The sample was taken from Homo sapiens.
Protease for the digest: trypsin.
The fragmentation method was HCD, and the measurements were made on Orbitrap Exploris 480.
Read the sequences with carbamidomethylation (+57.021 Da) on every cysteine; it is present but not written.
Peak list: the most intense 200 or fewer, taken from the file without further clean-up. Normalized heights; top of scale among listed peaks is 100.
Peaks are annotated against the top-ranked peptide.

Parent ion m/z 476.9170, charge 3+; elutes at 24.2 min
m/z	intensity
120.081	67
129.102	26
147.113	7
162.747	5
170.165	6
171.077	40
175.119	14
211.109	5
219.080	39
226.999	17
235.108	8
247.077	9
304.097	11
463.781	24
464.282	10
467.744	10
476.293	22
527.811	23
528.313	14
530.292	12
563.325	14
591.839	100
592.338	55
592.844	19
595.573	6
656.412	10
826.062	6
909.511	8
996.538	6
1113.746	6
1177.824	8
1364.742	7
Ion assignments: 175.12 y1, 656.41 y6, 463.78 y9 2+, 527.81 y10 2+, 563.33 y11 2+, 591.84 y12 2+, 247.08 b2, 304.10 b3, 219.08 a2, 464.28 y9 2+ 13C, 528.31 y10 2+ 13C, 592.34 y12 2+ 13C, 592.84 y12 2+ 13C2
Peptide: DMGAQGGRPSLIAR
Match confidence: 90%
Next best: n/a
Molecular formula: C58H101N21O19S
Monoisotopic mass: 1427.7303 Da
Precursor mass error: -0.8 ppm
Bonds covered: 6 of 13
From protein: Chromobox protein homolog 8 (CBX8, Q9HC52)
Location: 323-336
Taxon: Homo sapiens